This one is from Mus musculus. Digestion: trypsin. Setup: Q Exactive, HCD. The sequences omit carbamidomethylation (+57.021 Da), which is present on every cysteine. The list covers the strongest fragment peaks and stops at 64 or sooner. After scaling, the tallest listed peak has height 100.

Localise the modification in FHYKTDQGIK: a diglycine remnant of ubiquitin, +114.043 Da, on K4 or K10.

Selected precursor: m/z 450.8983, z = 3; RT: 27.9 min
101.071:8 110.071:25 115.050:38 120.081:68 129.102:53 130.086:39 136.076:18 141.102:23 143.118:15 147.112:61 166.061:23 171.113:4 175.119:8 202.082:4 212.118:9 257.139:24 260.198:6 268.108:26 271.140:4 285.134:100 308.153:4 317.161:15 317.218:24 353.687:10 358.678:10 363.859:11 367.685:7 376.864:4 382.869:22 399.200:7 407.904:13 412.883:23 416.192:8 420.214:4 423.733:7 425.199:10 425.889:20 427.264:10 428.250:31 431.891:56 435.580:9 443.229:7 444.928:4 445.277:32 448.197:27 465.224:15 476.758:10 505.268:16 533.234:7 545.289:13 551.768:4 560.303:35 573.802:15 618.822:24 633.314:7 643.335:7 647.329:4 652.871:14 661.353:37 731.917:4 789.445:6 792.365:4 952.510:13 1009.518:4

The modification is assigned to K4: FHYK[GG]TDQGIK. Putting the modification on K4 matches y1 at 147.112, y5 at 560.303 and y6 at 661.353; putting it on K10 does not.

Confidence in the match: near certain
Ion assignments: 101.071: Imm-Q; 110.071: Imm-H; 120.081: Imm-F; 129.102: y1-H2O; 130.086: y1-NH3; 136.076: Imm-Y; 143.118: int. GI-CO; 147.112: y1; 171.113: int. GI; 257.139: a2; 260.198: y2; 285.134: b2; 317.218: y3; 427.264: y4-H2O; 428.250: y4-NH3; 445.277: y4; 448.197: b3; 560.303: y5; 643.335: y6-H2O; 661.353: y6